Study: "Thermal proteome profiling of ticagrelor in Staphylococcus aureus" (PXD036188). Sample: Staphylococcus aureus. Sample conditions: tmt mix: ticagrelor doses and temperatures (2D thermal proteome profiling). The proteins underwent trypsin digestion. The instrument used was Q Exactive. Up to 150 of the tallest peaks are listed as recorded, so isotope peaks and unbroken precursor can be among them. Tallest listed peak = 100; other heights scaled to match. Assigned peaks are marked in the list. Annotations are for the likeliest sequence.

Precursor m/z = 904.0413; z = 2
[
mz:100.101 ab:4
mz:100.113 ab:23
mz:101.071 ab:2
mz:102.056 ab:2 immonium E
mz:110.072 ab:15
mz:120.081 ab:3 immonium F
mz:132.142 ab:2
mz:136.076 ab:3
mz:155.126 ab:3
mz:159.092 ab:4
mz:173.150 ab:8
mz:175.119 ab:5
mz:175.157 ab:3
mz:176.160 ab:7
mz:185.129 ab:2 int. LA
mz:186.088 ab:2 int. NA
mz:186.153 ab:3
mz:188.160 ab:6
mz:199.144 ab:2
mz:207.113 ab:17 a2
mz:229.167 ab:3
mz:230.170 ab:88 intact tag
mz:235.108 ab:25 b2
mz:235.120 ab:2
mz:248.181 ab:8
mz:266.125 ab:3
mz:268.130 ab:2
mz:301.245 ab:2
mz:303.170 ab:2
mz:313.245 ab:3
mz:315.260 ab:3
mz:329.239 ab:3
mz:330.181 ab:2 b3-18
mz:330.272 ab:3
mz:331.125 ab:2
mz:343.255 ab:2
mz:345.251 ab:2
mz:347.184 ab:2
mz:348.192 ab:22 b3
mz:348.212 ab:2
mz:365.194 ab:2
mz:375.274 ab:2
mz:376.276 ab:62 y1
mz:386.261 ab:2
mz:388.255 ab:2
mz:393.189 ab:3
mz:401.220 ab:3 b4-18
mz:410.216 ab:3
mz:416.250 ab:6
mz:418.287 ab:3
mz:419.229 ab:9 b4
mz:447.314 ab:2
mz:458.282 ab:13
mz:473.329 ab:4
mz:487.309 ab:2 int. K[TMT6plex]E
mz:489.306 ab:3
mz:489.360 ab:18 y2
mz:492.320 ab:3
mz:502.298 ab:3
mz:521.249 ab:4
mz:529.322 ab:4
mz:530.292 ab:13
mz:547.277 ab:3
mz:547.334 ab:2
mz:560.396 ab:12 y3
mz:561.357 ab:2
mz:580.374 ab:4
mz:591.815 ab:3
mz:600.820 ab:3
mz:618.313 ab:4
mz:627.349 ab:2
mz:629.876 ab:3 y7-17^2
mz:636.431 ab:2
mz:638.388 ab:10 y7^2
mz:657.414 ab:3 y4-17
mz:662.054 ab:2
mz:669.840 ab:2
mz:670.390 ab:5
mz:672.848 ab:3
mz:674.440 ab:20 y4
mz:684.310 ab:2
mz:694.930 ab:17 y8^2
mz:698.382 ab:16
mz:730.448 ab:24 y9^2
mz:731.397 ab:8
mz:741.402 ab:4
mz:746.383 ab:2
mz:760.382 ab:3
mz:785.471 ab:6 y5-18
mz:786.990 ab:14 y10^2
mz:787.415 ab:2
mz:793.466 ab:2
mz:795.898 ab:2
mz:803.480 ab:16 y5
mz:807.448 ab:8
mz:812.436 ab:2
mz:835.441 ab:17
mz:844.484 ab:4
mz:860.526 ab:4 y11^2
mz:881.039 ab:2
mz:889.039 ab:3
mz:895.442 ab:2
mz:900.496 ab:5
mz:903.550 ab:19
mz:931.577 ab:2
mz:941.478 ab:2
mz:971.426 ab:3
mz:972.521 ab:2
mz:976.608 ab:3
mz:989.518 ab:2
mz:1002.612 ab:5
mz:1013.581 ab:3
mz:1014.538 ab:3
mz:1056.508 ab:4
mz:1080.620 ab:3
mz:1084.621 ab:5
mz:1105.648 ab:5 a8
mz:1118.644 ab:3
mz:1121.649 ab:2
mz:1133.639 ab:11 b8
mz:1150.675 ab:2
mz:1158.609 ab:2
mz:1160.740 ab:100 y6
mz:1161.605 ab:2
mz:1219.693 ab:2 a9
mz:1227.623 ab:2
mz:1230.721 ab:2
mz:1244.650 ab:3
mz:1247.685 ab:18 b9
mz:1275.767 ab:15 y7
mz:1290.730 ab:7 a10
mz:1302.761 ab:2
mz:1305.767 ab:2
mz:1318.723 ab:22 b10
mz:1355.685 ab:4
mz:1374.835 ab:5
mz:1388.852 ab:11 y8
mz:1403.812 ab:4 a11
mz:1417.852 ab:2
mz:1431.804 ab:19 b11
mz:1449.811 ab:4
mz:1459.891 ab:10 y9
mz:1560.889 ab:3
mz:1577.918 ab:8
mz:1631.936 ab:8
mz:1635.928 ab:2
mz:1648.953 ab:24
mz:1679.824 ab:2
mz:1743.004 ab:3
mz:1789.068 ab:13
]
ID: SFLALDK[TMT6plex]ENAIK[TMT6plex]
Conf.: 99%
Also possible: none
Mods: a TMT 6/10/11-plex tag on K7 and a TMT 6/10/11-plex tag on K12; Formula: C77[13C]8H141N17[15N]2O23; Share of listed intensity explained: 56%; Bond coverage: 11 of 11; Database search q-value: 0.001; Protein: Glutamyl-tRNA(Gln) amidotransferase subunit A (gatA, Q9RF07); Observed mass: 1806.068 Da; Order not fixed by the main ion series: none